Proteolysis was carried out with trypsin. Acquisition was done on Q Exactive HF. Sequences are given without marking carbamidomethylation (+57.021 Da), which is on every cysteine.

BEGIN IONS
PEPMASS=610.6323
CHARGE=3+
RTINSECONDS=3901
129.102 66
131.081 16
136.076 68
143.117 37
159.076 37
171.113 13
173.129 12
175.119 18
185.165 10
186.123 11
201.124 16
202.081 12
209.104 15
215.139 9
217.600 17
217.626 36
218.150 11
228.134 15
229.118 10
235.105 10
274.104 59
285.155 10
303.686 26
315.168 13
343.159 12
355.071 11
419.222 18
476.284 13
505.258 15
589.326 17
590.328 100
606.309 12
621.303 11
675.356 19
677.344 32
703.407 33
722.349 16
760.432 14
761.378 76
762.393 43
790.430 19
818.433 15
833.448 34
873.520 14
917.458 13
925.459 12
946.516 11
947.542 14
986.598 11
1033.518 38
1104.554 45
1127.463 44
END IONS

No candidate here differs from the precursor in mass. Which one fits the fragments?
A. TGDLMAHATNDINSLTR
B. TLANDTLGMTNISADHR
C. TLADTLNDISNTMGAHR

TGDLMAHATNDINSLTR (A).

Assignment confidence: firm, 99%
Labelled peaks: 131.081 is a2; 159.076 is b2; 175.119 is y1; 186.123 is y3-H2O++; 274.104 is b3; 343.159 is int NDI; 476.284 is y4; 590.328 is y5; 621.303 is y11++; 703.407 is y6; 722.349 is y13++; 818.433 is y7; 1033.518 is y9; 1104.554 is y10; 1127.463 is b11
Likely co-fragmented peptide: RFSNIGYSILATEGTAK/3 at m/z 609.99, with 218.150 is y2; 505.258 is y5; 606.309 is y6; 675.356 is b6; 677.344 is y7; 790.430 is y8